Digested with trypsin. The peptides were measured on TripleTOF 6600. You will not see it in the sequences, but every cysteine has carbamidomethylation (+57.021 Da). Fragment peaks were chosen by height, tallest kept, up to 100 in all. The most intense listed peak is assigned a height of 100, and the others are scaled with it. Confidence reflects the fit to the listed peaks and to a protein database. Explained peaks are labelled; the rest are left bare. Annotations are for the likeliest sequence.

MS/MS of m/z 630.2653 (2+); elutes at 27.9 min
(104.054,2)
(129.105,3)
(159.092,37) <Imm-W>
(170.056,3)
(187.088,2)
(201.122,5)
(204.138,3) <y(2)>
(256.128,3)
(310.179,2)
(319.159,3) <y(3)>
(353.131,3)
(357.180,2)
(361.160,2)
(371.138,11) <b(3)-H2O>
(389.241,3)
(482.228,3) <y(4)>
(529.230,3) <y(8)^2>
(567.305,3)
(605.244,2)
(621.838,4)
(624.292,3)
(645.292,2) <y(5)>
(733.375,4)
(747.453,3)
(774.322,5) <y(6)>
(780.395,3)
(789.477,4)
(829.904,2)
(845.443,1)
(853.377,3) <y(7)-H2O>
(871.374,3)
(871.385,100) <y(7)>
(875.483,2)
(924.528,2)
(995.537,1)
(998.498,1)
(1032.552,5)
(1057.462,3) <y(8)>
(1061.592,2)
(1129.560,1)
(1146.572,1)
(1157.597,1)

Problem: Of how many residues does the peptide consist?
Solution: 10 residues.

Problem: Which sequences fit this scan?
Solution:
- DSWPEYYDGK | 99%